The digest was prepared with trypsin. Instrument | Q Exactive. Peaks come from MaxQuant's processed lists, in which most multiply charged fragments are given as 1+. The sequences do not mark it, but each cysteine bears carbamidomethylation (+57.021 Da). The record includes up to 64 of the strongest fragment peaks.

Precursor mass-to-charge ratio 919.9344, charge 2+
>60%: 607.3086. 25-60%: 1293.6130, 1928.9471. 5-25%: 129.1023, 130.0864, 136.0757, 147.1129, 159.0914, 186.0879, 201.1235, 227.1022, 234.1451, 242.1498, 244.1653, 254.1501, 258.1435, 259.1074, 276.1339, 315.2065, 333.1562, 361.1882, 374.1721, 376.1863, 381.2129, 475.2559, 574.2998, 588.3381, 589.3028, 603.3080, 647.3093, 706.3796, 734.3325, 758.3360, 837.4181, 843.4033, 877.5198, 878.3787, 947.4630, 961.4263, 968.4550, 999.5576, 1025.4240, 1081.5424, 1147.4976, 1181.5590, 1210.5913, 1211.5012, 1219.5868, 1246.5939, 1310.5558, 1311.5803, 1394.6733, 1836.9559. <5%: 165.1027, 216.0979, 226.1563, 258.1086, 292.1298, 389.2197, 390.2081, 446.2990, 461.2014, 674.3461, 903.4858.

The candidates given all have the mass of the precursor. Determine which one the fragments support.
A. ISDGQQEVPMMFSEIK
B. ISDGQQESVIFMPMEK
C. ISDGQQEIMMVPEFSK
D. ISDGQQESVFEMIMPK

Choice C, ISDGQQEIMMVPEFSK.

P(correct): 99%
What each peak is: 129.1023: y1-H2O | 130.0864: y1-NH3 | 147.1129: y1 | 201.1235: b2 | 234.1451: y2 | 374.1721: int. EIM | 381.2129: y3 | 461.2014: int. PEFS | 589.3028: y5-H2O | 607.3086: y5 | 706.3796: y6 | 758.3360: b7 | 837.4181: y7 | 968.4550: y8 | 1081.5424: y9 | 1210.5913: y10